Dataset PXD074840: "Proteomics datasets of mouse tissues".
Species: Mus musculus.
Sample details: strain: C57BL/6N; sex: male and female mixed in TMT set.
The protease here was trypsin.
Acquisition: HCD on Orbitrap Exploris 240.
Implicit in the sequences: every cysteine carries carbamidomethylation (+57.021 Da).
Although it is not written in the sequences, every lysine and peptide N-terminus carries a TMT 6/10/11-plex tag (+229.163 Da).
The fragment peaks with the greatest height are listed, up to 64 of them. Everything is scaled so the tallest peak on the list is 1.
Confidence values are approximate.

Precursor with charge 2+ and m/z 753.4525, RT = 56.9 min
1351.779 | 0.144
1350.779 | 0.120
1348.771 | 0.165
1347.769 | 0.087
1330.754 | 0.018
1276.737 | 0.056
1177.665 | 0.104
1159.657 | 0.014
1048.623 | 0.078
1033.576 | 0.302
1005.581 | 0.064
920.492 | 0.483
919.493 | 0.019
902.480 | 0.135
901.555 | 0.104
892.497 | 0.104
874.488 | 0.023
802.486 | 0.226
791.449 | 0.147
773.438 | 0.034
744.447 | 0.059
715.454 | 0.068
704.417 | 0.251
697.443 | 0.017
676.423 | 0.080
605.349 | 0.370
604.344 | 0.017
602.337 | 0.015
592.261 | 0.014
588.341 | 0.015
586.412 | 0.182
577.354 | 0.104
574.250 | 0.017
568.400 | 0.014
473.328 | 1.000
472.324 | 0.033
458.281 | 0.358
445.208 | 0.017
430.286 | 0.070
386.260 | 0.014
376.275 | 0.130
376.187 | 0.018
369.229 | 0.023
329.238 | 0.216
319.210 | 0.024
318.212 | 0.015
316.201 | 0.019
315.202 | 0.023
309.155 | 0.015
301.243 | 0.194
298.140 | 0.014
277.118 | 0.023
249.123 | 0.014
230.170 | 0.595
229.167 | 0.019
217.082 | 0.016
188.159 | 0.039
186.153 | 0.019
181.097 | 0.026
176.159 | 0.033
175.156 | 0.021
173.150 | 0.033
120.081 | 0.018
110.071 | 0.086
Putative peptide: VEFVSELPK
Probability correct: 0.99
PTMs: only the fixed ones | Formula: C65[13C]8H118N12[15N]2O19 | Calculated mass: 1504.8907 Da | Intensity explained: 83% | Bond coverage: 8 of 8 | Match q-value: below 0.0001 | From protein: Acyl-coenzyme A synthetase ACSM1, mitochondrial (Acsm1, Q91VA0) | Protein positions: 546-554 | Organism: Mus musculus | Measured neutral mass: 1504.890 Da | Residues the ladder does not order: none
Explained peaks: 376.275 y1; 473.328 y2; 586.412 y3; 715.454 y4; 802.486 y5; 901.555 y6; 1048.623 y7; 1177.665 y8; 329.238 b1; 458.281 b2; 605.349 b3; 704.417 b4; 791.449 b5; 920.492 b6; 1033.576 b7; 568.400 y3-H2O; 697.443 y4-H2O; 1159.657 y8-H2O; 773.438 b5-H2O; 902.480 b6-H2O; 301.243 a1; 430.286 a2; 577.354 a3; 676.423 a4; 892.497 a6; 1005.581 a7; 744.447 prec-H2O++; 217.082 int(SE); 249.123 int(EF-CO); 277.118 int(EF); 376.187 int(EFV); 120.081 immonium F; 230.170 tag ion